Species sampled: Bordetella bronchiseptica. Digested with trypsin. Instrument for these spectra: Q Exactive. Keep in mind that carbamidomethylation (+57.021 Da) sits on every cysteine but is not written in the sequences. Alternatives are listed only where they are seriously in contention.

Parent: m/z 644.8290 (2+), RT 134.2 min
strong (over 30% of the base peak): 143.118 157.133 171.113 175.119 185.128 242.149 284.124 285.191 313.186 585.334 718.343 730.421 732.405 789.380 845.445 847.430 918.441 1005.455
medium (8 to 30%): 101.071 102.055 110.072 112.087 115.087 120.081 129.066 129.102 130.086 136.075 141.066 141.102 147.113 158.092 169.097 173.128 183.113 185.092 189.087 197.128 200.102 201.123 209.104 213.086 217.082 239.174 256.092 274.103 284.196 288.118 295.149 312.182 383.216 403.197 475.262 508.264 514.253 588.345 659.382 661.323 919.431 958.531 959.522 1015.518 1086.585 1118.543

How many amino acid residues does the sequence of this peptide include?
The peptide is 12 residues long.

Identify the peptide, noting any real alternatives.
  GLLSEAGFMAHR, near certain, 99%

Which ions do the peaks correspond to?
a2 143.12, y1 175.12, y9 1005.46, y7 789.38, b2 171.11, y6 718.34, immonium H 110.07, immonium F 120.08, LS internal 201.12, b3 284.20, LS-CO internal 173.13, y10 1118.54, SE internal 217.08, y4 514.25, y3 383.22, y2 312.18, LS-H2O internal 183.11, immonium E 102.06, y2-NH3 295.15, y5 661.32, SEA internal 288.12, SE-CO internal 189.09, y1-NH3 158.09, AG-CO internal 101.07, AG internal 129.07, immonium R-NH3 112.09, AH internal 209.10
Likely co-fragmented peptide: ASDPADFPALER/2 at m/z 644.81, with b3 274.10, y5 585.33, y6 732.41, y7 847.43, y9 1015.52